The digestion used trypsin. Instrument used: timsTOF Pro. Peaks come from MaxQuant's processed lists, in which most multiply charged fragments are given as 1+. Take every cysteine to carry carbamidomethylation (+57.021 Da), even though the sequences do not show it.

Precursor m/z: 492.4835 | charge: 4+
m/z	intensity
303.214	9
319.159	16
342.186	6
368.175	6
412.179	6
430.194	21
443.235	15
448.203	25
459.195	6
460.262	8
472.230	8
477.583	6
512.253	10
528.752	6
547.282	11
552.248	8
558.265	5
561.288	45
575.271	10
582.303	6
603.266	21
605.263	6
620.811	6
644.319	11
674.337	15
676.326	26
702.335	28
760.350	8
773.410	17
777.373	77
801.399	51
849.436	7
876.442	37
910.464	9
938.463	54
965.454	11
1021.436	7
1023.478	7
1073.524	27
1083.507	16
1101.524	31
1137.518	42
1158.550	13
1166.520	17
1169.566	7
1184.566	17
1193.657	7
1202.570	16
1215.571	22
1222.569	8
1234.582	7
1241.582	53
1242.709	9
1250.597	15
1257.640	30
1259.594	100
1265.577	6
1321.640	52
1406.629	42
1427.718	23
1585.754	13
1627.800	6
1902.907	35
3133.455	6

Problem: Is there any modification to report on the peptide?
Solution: Yes, specifically oxidation on M12.

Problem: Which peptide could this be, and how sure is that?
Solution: RGQTCVVHYTGM[Oxidation]LEDGK
Confidence: near certain

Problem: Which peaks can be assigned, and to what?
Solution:
y3: 319.16
y4: 448.20
y5: 561.29
y10: 1166.52
y11: 1265.58
b3: 342.19
b4: 443.24
b5: 603.27
b6: 702.34
b7: 801.40
b8: 938.46
b9: 1101.52
b10: 1202.57
b11: 1259.59
b12: 1406.63
b13++: 760.35
y4-H2O: 430.19
y6-CH4SO: 644.32
y9-CH4SO: 965.45
b9-H2O: 1083.51
b10-H2O: 1184.57
b11-H2O: 1241.58
a5: 575.27
a6: 674.34
a7: 773.41
a8: 910.46
a9: 1073.52
int HYTG: 459.20

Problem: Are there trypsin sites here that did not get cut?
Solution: Yes, 1; the enzyme did not cut after R1.

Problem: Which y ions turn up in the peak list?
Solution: y3, y4, y5, y10 and y11.